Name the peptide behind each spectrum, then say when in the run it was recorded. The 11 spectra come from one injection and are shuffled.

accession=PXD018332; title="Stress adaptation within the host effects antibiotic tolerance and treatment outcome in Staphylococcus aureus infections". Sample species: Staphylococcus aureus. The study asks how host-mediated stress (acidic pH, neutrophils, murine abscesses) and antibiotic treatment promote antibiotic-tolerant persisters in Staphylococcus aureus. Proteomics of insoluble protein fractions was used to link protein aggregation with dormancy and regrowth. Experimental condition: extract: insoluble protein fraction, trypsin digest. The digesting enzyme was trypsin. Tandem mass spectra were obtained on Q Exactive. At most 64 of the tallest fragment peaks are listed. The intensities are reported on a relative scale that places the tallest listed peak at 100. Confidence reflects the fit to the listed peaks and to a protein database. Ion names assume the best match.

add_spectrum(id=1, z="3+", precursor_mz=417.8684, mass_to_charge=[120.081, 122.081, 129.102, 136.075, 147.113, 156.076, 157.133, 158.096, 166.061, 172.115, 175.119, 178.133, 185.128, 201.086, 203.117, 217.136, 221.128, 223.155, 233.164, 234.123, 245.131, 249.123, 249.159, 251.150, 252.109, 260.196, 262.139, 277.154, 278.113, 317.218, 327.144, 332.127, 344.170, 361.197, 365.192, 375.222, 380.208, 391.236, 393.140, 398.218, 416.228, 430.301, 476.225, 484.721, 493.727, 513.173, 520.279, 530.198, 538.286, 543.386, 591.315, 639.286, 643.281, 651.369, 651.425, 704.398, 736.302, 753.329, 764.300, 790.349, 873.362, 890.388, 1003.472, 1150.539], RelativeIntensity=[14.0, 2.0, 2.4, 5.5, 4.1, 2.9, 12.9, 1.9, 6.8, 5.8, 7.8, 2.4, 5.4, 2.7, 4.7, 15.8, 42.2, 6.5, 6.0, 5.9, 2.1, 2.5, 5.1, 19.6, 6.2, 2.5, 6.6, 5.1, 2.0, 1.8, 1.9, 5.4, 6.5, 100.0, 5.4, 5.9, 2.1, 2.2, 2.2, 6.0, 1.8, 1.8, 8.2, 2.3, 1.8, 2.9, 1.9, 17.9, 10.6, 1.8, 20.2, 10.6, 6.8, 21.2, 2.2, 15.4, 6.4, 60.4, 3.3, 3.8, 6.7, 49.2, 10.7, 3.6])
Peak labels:
| m/z | ion |
|---|---|
| 175.119 | y1 +R |
| 361.197 | y2 +W |
| 476.225 | y3 +D |
| 639.286 | y4 +Y |
| 753.329 | y5 +N |
| 890.388 | y6 +H |
| 1003.472 | y7 +L |
| 1150.539 | y8 +F |
| 249.123 | b2 +TF |
| 344.170 | y2-NH3 |
| 736.302 | y5-NH3 |
| 873.362 | y6-NH3 |
| 493.727 | y7-NH3^2 |
| 221.128 | a2 |
| 223.155 | int(LH-CO) |
| 251.150 | int(LH) |
| 252.109 | int(HN) |
| 278.113 | int(NY) |
| 365.192 | int(LHN) |
| 393.140 | int(NYD) |
| 398.218 | int(FLH) |
| 530.198 | int(HNYD) |
| 120.081 | imm F |
| 136.075 | imm Y |
Putative peptide: TFLHNYDWR
Probability: 0.99
tR = 42.9 min

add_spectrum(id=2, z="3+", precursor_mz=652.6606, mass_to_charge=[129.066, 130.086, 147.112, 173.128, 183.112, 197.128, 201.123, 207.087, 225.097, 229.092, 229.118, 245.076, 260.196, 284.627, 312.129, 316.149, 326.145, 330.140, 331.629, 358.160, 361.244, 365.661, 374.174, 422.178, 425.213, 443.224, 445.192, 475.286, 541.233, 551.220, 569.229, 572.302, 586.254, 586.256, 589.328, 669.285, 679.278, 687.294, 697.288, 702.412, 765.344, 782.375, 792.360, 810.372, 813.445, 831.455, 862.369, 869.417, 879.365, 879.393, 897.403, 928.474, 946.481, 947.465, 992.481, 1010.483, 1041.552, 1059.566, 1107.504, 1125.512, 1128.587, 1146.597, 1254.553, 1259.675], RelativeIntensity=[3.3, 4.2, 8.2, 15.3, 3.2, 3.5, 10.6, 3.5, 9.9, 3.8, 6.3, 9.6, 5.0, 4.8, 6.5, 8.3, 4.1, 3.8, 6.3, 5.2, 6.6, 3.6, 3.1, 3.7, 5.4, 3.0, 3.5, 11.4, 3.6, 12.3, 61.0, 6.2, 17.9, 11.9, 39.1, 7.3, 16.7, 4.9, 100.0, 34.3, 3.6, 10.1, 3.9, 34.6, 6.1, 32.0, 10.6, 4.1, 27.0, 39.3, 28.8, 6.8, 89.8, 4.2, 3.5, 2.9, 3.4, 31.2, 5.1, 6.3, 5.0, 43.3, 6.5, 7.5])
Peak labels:
| m/z | ion |
|---|---|
| 147.112 | y1 +K |
| 260.196 | y2 +I |
| 361.244 | y3 +T |
| 475.286 | y4 +N |
| 589.328 | y5 +N |
| 702.412 | y6 +I |
| 831.455 | y7 +E |
| 946.481 | y8 +D |
| 1059.566 | y9 +L |
| 1146.597 | y10 +S |
| 1259.675 | y11 +L |
| 225.097 | b2 +HS |
| 326.145 | b3 +T |
| 569.229 | b5 +NE |
| 697.288 | b6 +Q |
| 810.372 | b7 +L |
| 897.403 | b8 +S |
| 1010.483 | b9 +L |
| 1125.512 | b10 +D |
| 1254.553 | b11 +E |
| 130.086 | y1-NH3 |
| 572.302 | y5-NH3 |
| 813.445 | y7-H2O |
| 928.474 | y8-H2O |
| 1041.552 | y9-H2O |
| 1128.587 | y10-H2O |
| 207.087 | b2-H2O |
| 422.178 | b4-H2O |
| 551.220 | b5-H2O |
| 679.278 | b6-H2O |
| 792.360 | b7-H2O |
| 879.393 | b8-H2O |
| 992.481 | b9-H2O |
| 1107.504 | b10-H2O |
| 541.233 | a5 |
| 782.375 | a7 |
| 173.128 | int(LS-CO) |
| 183.112 | int(LS-H2O) |
| 201.123 | int(LS) |
| 229.092 | int(NN) |
| 229.118 | int(LD) |
| 245.076 | int(DE) |
| 312.129 | int(NNT-H2O) |
| 316.149 | int(SLD) |
| 330.140 | int(NNT) |
| 358.160 | int(LDE) |
| 443.224 | int(INNT) |
| 445.192 | int(SLDE) |
Putative peptide: HSTNEQLSLDEINNTIK
Probability: 0.99
tR = 46.6 min

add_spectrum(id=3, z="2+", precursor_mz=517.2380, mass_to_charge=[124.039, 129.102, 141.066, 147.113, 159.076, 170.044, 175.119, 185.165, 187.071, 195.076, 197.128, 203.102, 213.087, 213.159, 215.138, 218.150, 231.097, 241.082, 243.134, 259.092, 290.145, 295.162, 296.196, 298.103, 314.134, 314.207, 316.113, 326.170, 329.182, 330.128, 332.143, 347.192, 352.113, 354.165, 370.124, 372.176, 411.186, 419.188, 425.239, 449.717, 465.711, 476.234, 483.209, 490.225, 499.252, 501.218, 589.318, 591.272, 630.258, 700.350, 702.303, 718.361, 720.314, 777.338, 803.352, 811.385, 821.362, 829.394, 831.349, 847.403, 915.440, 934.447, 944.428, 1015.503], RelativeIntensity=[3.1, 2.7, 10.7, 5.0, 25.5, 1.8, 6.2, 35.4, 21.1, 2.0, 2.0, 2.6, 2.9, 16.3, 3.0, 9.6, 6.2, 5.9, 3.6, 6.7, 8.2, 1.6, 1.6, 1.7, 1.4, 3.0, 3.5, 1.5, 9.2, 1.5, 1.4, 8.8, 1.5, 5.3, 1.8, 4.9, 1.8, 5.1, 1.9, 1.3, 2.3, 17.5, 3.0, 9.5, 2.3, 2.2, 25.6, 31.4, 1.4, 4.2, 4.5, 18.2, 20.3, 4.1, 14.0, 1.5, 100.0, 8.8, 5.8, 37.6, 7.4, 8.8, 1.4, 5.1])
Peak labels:
| m/z | ion |
|---|---|
| 147.113 | y1 +K |
| 218.150 | y2 +A |
| 347.192 | y3 +E |
| 476.234 | y4 +E |
| 589.318 | y5 +L |
| 295.162 | y5^2 |
| 718.361 | y6 +E |
| 847.403 | y7 +E |
| 187.071 | b2 +GE |
| 316.113 | b3 +E |
| 129.102 | y1-H2O |
| 329.182 | y3-H2O |
| 700.350 | y6-H2O |
| 829.394 | y7-H2O |
| 298.103 | b3-H2O |
| 159.076 | a2 |
| 330.128 | int(EEA) |
| 354.165 | int(EEL-H2O) |
| 372.176 | int(EEL) |
| 501.218 | int(EEEL) |
Putative peptide: GEEELEEAK
Probability: 0.99
Another precursor seems to contribute: VLTETAEDR (2+), giving y1 175.119, b2 213.159, y2 290.145, b3 314.207, y3 419.188, y4 490.225, y5 591.272, y6 720.314, y7 821.362, y8 934.447
tR = 18.7 min

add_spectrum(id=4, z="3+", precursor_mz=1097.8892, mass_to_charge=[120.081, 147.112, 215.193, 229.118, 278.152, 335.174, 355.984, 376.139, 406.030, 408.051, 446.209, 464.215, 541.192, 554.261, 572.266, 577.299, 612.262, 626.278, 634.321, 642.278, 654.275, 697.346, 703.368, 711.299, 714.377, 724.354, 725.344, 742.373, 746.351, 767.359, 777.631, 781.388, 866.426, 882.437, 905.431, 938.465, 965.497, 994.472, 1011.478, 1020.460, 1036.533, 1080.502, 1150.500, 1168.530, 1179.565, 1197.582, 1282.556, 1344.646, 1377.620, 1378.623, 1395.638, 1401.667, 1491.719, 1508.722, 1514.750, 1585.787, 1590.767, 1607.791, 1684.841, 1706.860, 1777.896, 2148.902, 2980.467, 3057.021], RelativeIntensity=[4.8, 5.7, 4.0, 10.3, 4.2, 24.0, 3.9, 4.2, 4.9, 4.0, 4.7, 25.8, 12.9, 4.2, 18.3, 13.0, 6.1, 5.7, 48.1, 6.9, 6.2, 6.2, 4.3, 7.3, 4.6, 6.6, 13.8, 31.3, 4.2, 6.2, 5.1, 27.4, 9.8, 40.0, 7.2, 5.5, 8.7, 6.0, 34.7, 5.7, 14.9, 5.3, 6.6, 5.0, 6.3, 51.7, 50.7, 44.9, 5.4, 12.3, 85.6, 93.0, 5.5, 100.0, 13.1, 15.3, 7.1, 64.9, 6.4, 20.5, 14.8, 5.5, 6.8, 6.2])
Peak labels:
| m/z | ion |
|---|---|
| 147.112 | y1 +K |
| 278.152 | y2 +M |
| 335.174 | y3 +G |
| 464.215 | y4 +E |
| 577.299 | y5 +I |
| 634.321 | y6 +G |
| 781.388 | y7 +F |
| 882.437 | y8 +T |
| 1011.478 | y9 +E |
| 1197.582 | y11 +VS |
| 1344.646 | y12 +F |
| 1401.667 | y13 +G |
| 1514.750 | y14 +L |
| 1585.787 | y15 +A |
| 229.118 | b2 +VE |
| 572.266 | b5 +TNQ |
| 742.373 | b7 +GI |
| 905.431 | b8 +Y |
| 1020.460 | b9 +D |
| 1282.556 | b11 +FD |
| 1395.638 | b12 +I |
| 1508.722 | b13 +L |
| 1607.791 | b14 +V |
| 1706.860 | b15 +V |
| 1777.896 | b16 +A |
| 446.209 | y4-H2O |
| 1080.502 | y10-H2O |
| 1179.565 | y11-H2O |
| 554.261 | b5-H2O |
| 612.262 | b6-NH3 |
| 724.354 | b7-H2O |
| 725.344 | b7-NH3 |
| 1150.500 | b10-NH3 |
| 1377.620 | b12-H2O |
| 1378.623 | b12-NH3 |
| 1590.767 | b14-NH3 |
| 714.377 | a7 |
| 541.192 | int(YDFD) |
| 120.081 | imm F |
Putative peptide: VETNQGIYDFDILVVALGFVSETFGIEGMK
Probability: 0.99
tR = 103.3 min

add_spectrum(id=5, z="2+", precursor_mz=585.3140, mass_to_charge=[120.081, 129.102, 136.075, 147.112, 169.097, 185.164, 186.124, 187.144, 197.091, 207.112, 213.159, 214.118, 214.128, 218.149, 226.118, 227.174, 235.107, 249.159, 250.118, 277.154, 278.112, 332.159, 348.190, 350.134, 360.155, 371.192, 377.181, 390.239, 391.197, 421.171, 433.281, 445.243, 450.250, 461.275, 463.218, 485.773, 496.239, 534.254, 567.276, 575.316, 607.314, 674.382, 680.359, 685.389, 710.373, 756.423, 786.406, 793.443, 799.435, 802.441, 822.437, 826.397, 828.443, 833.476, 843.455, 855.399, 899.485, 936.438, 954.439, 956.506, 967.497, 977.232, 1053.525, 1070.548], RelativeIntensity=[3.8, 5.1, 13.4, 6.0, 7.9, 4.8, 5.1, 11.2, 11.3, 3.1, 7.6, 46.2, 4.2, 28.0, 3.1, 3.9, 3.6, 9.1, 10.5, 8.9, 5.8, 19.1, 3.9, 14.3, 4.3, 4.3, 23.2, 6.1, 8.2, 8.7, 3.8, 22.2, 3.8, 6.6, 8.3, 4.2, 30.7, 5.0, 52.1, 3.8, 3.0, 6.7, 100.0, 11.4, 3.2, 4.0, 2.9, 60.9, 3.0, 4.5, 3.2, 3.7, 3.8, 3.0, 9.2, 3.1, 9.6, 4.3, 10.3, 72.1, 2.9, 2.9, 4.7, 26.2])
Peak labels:
| m/z | ion |
|---|---|
| 147.112 | y1 +K |
| 218.149 | y2 +A |
| 496.239 | y4 +YD |
| 567.276 | y5 +A |
| 680.359 | y6 +L |
| 793.443 | y7 +L |
| 956.506 | y8 +Y |
| 1070.548 | y9 +N |
| 214.118 | b2 +VN |
| 377.181 | b3 +Y |
| 674.382 | b6 +LLA |
| 129.102 | y1-H2O |
| 1053.525 | y9-NH3 |
| 197.091 | b2-NH3 |
| 360.155 | b3-NH3 |
| 186.124 | a2 |
| 207.112 | int(AY-CO) |
| 227.174 | int(LL) |
| 235.107 | int(AY) |
| 249.159 | int(YL-CO) |
| 250.118 | int(NY-CO) |
| 277.154 | int(YL) |
| 278.112 | int(NY) |
| 348.190 | int(LAY) |
| 350.134 | int(AYD) |
| 390.239 | int(YLL) |
| 391.197 | int(NYL) |
| 421.171 | int(AYDA) |
| 461.275 | int(YLLA) |
| 463.218 | int(LAYD) |
| 136.075 | imm Y |
Putative peptide: VNYLLAYDAK
Probability: 0.99
tR = 49.1 min

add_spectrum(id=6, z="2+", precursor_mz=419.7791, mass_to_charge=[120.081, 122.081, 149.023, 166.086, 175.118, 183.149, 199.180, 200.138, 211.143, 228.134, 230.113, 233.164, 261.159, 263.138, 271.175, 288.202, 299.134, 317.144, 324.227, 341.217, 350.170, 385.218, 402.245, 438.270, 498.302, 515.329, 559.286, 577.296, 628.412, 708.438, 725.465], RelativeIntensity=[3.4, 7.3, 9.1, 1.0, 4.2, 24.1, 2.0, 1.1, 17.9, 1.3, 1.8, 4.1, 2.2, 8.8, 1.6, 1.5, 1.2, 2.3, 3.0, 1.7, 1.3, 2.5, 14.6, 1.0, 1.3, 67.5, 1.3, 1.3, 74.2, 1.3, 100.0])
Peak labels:
| m/z | ion |
|---|---|
| 175.118 | y1 +R |
| 288.202 | y2 +L |
| 402.245 | y3 +N |
| 515.329 | y4 +I |
| 628.412 | y5 +L |
| 725.465 | y6 +P |
| 211.143 | b2 +LP |
| 324.227 | b3 +L |
| 271.175 | y2-NH3 |
| 385.218 | y3-NH3 |
| 498.302 | y4-NH3 |
| 708.438 | y6-NH3 |
| 183.149 | a2 |
| 200.138 | int(IN-CO) |
| 228.134 | int(IN) |
| 341.217 | int(LIN) |
| 438.270 | int(PLIN) |
Putative peptide: LPLINLR
Probability: 0.99
tR = 56.0 min

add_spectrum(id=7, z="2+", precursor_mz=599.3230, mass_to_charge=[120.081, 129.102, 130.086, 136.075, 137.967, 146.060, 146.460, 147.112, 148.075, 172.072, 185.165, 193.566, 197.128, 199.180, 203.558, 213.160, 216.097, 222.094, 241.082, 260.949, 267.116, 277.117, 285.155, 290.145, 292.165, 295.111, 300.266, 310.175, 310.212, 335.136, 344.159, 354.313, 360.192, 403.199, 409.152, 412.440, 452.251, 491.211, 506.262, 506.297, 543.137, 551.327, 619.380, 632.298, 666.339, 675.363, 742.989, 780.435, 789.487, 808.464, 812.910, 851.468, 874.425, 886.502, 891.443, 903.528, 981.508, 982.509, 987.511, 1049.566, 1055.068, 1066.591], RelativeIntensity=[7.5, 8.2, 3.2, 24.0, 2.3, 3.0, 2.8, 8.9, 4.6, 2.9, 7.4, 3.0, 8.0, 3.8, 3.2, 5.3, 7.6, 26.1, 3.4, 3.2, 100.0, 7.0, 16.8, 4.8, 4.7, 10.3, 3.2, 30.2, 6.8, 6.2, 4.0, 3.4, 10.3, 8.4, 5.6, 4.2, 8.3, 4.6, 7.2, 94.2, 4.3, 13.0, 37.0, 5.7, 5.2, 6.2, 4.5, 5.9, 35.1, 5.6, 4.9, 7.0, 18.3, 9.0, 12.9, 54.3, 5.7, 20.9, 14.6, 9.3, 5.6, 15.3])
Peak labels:
| m/z | ion |
|---|---|
| 147.112 | y1 +K |
| 310.175 | y2 +Y |
| 506.297 | y4 +PV |
| 619.380 | y5 +L |
| 789.487 | y7 +GI |
| 903.528 | y8 +N |
| 1066.591 | y9 +Y |
| 295.111 | b2 +MY |
| 409.152 | b3 +N |
| 129.102 | y1-H2O |
| 130.086 | y1-NH3 |
| 292.165 | y2-H2O |
| 886.502 | y8-NH3 |
| 1049.566 | y9-NH3 |
| 267.116 | a2 |
| 172.072 | int(NG) |
| 197.128 | int(PV) |
| 285.155 | int(NGI) |
| 310.212 | int(LPV) |
| 335.136 | int(YNG) |
| 360.192 | int(PVY) |
| 136.075 | imm Y |
Putative peptide: MYNGILPVYK
Probability: 0.99
tR = 54.1 min

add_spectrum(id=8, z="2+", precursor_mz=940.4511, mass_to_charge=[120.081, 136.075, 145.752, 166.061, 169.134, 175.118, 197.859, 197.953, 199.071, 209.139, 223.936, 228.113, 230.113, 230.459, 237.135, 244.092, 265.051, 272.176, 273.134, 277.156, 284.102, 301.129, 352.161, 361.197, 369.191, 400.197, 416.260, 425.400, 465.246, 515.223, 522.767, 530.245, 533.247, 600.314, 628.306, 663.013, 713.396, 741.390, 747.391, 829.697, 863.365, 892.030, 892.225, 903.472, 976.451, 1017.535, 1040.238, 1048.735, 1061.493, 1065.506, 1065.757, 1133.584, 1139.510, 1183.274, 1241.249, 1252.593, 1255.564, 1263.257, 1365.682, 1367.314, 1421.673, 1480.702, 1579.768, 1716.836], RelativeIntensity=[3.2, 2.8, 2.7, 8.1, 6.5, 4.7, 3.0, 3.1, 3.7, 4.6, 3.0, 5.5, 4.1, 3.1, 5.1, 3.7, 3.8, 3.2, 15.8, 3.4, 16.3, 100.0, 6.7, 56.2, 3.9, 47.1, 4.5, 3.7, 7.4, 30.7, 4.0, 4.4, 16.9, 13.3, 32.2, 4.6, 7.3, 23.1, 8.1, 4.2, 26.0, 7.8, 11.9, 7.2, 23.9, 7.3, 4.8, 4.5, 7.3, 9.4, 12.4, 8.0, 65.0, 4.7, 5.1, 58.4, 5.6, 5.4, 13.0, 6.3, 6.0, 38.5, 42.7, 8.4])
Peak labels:
| m/z | ion |
|---|---|
| 175.118 | y1 +R |
| 361.197 | y2 +W |
| 533.247 | y4 +GD |
| 863.365 | y7 +TND |
| 976.451 | y8 +I |
| 1139.510 | y9 +Y |
| 1252.593 | y10 +I |
| 1365.682 | y11 +I |
| 1480.702 | y12 +D |
| 1579.768 | y13 +V |
| 1716.836 | y14 +H |
| 301.129 | b2 +YH |
| 400.197 | b3 +V |
| 515.223 | b4 +D |
| 628.306 | b5 +I |
| 741.390 | b6 +I |
| 1017.535 | b8 +YI |
| 273.134 | a2 |
| 600.314 | a5 |
| 713.396 | a6 |
| 209.139 | int(HV-CO) |
| 237.135 | int(HV) |
| 277.156 | int(IY) |
| 352.161 | int(HVD) |
| 465.246 | int(HVDI) |
| 136.075 | imm Y |
Putative peptide: YHVDIIYITNDGDWR
Probability: 0.99
tR = 61.0 min

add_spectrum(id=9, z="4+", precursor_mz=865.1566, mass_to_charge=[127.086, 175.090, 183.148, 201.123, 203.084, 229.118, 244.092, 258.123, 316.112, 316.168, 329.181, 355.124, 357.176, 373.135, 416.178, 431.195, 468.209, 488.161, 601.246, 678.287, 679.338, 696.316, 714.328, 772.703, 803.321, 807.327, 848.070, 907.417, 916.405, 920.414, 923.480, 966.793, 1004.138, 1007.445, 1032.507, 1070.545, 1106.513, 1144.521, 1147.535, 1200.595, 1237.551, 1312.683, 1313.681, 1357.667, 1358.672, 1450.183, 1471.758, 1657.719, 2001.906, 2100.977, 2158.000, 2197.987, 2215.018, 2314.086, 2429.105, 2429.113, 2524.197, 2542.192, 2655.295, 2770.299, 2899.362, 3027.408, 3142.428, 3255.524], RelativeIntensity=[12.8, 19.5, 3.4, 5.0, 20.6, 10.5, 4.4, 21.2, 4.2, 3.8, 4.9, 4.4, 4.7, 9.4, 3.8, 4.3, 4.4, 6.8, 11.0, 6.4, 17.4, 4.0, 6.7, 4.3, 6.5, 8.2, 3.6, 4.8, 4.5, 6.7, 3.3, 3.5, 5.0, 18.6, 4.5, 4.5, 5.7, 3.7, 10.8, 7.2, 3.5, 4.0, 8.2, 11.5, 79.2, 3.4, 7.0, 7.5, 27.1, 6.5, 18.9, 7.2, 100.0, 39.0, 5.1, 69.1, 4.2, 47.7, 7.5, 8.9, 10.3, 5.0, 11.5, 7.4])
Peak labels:
| m/z | ion |
|---|---|
| 678.287 | y5 |
| 807.327 | y6 +E |
| 920.414 | y7 +L |
| 1007.445 | y8 +S |
| 1106.513 | y9 +V |
| 1237.551 | y10 +M |
| 1657.719 | y14 |
| 907.417 | y15^2 +R |
| 2001.906 | y17 +ST |
| 2100.977 | y18 +V |
| 2158.000 | y19 +G |
| 2215.018 | y20 +G |
| 2314.086 | y21 +V |
| 2429.113 | y22 +D |
| 2542.192 | y23 +I |
| 848.070 | y23^3 |
| 2655.295 | y24 +I |
| 2770.299 | y25 +D |
| 966.793 | y27^3 +GA |
| 3027.408 | y28 +E |
| 3142.428 | y29 +D |
| 3255.524 | y30 +I |
| 203.084 | b2 +AM |
| 316.168 | b3 +I |
| 431.195 | b4 +D |
| 803.321 | b8 |
| 916.405 | b9 +I |
| 1144.521 | b11 +ID |
| 2197.987 | y20-NH3 |
| 2524.197 | y23-H2O |
| 175.090 | a2 |
| 201.123 | int(SL) |
| 229.118 | int(ID) |
| 244.092 | int(GAD) |
| 357.176 | int(GADI) |
| 373.135 | int(DEGA) |
Putative peptide: AMIDEGADIIDVGGVSTRPGHEMVSLEEEMNR
Probability: 0.99
tR = 65.3 min

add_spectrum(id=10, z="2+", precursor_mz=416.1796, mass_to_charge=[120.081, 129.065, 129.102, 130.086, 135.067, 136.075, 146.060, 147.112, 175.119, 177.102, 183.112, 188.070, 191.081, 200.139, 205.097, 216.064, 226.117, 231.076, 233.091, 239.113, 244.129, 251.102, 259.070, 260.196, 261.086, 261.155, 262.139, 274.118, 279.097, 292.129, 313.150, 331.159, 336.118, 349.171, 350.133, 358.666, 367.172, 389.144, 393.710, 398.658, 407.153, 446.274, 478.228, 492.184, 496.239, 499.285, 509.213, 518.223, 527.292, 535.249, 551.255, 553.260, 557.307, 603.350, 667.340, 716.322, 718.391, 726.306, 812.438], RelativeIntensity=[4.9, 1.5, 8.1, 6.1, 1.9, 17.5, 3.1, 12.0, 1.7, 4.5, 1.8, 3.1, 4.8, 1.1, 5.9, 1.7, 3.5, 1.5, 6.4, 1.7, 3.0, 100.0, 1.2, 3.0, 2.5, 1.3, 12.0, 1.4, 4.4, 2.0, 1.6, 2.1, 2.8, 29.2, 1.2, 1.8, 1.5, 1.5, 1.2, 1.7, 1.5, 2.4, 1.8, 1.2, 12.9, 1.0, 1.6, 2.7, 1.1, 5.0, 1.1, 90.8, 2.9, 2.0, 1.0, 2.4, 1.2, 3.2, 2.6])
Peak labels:
| m/z | ion |
|---|---|
| 147.112 | y1 +K |
| 262.139 | y2 +D |
| 349.171 | y3 +S |
| 496.239 | y4 +F |
| 553.260 | y5 +G |
| 716.322 | y6 +Y |
| 358.666 | y6^2 |
| 279.097 | b2 +DY |
| 336.118 | b3 +G |
| 129.102 | y1-H2O |
| 130.086 | y1-NH3 |
| 244.129 | y2-H2O |
| 331.159 | y3-H2O |
| 478.228 | y4-H2O |
| 535.249 | y5-H2O |
| 261.086 | b2-H2O |
| 251.102 | a2 |
| 177.102 | int(GF-CO) |
| 205.097 | int(GF) |
| 274.118 | int(GFS-H2O) |
| 292.129 | int(GFS) |
| 350.133 | int(FSD) |
| 407.153 | int(GFSD) |
| 120.081 | imm F |
| 136.075 | imm Y |
Putative peptide: DYGFSDK
Probability: 0.99
tR = 26.0 min

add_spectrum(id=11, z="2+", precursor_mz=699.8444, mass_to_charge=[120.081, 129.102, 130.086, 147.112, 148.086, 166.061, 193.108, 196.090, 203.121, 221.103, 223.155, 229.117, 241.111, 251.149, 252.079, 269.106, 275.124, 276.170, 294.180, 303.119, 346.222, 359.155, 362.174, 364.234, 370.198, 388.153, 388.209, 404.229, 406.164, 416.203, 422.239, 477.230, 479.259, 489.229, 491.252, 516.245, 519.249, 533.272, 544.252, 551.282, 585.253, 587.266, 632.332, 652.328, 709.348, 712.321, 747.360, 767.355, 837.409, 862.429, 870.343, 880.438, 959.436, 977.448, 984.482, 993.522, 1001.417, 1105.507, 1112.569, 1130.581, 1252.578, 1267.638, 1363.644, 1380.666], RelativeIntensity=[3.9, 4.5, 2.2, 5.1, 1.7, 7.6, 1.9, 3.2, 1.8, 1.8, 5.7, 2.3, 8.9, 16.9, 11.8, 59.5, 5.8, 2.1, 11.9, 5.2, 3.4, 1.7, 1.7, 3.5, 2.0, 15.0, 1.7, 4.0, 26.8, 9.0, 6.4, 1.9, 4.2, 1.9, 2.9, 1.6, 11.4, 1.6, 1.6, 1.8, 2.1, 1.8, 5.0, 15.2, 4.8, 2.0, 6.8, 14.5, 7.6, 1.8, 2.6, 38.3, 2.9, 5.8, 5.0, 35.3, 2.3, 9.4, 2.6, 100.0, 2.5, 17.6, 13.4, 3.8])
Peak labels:
| m/z | ion |
|---|---|
| 147.112 | y1 +K |
| 294.180 | y2 +F |
| 422.239 | y3 +Q |
| 551.282 | y4 +E |
| 652.328 | y5 +T |
| 767.355 | y6 +D |
| 880.438 | y7 +I |
| 993.522 | y8 +L |
| 1130.581 | y9 +H |
| 1267.638 | y10 +H |
| 269.106 | b2 +MH |
| 406.164 | b3 +H |
| 519.249 | b4 +L |
| 632.332 | b5 +I |
| 747.360 | b6 +D |
| 977.448 | b8 +TE |
| 489.229 | b8^2 |
| 1105.507 | b9 +Q |
| 1252.578 | b10 +F |
| 129.102 | y1-H2O |
| 130.086 | y1-NH3 |
| 276.170 | y2-H2O |
| 404.229 | y3-H2O |
| 533.272 | y4-H2O |
| 862.429 | y7-H2O |
| 1112.569 | y9-H2O |
| 388.153 | b3-H2O |
| 959.436 | b8-H2O |
| 544.252 | b9-H2O^2 |
| 241.111 | a2 |
| 491.252 | a4 |
| 223.155 | int(HL-CO) |
| 229.117 | int(ID) |
| 251.149 | int(HL) |
| 275.124 | int(HH) |
| 359.155 | int(TEQ) |
| 364.234 | int(HLI) |
| 388.209 | int(HHL) |
| 479.259 | int(HLID) |
| 120.081 | imm F |
Putative peptide: MHHLIDTEQFK
Probability: 0.99
tR = 31.7 min